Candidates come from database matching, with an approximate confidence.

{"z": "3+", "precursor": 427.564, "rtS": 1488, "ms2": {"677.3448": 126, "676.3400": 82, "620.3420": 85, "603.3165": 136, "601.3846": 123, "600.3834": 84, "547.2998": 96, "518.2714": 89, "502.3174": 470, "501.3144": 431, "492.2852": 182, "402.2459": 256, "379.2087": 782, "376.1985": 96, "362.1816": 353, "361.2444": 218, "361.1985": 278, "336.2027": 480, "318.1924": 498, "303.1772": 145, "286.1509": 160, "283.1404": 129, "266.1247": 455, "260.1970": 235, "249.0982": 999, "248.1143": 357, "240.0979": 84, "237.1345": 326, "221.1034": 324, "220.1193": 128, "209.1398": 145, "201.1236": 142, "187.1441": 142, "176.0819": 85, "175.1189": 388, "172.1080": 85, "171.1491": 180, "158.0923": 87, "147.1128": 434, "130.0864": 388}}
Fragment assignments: 249.0982 b2-NH3 | 379.2087 b3 | 266.1247 b2 | 147.1128 y1 | 130.0864 y1-NH3 | 248.1143 b2-H2O | 362.1816 b3-NH3 | 361.1985 b3-H2O | 260.1970 y2 | 361.2444 y3 | 492.2852 y4 | 603.3165 y5-NH3 | 283.1404 int(PGQ) | 620.3420 y5
Top hit: QHLPGQQMTLK
Confidence: secure, 99%
PTMs: none; Matched intensity: 49%; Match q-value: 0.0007; Measured neutral mass: 1279.670 Da

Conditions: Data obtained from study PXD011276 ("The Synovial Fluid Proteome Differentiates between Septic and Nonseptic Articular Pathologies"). Origin (species): Equus caballus. Experimental condition: material: synovial fluid; health: osteochondrosis; extract: ProteoMiner low-abundance protein enrichment, on-bead tryptic digest. Peptides were produced with trypsin as the protease. The mass spectrometer was Q Exactive.